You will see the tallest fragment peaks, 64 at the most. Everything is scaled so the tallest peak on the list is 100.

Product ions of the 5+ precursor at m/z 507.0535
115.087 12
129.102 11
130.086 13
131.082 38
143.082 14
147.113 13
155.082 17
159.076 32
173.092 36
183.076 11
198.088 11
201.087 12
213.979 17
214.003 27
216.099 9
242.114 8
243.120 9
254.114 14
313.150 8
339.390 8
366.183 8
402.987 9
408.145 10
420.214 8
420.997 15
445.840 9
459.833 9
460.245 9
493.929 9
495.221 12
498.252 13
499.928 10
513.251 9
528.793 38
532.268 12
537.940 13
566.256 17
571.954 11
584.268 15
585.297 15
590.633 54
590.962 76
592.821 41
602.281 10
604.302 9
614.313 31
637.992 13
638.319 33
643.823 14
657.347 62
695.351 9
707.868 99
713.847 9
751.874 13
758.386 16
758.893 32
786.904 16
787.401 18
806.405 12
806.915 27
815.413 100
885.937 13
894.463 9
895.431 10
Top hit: EAAGTTAAAGTGGTTEQPPRHREHK [very likely]
Mods: none | Formula: C103H167N37O38 | Matched intensity: 51% | Bonds covered: 10 of 24 | Organism: Mus musculus | Residues whose order the peaks leave open: E1-A2, A3-A7, A8-T11, P18-H24
Peak identities: 147.113 [y1], 528.793 [y8(2+)], 592.821 [y9(2+)], 657.347 [y10(2+)], 707.868 [y11(2+)], 758.386 [y12(2+)], 786.904 [y13(2+)], 815.413 [y14(2+)], 201.087 [b2], 602.281 [b7], 129.102 [y1-18], 130.086 [y1-17], 806.405 [y14-18(2+)], 885.937 [y16-17(2+)], 183.076 [b2-18], 254.114 [b3-18], 584.268 [b7-18], 173.092 [a2], 115.087 [internal AA-28], 131.082 [internal GT-28], 143.082 [internal AA], 159.076 [internal GT], 198.088 [internal GTG-18], 216.099 [internal GTG], 787.401 [y13(2+) isotope]

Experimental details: This sample is of Mus musculus origin. Recorded for this sample: strain: C57BL/10J; extract: SDS lysate, MED FASP LysC and trypsin digest. Proteins were proteolysed with trypsin. The fragmentation method was HCD, and the measurements were made on Q Exactive HF.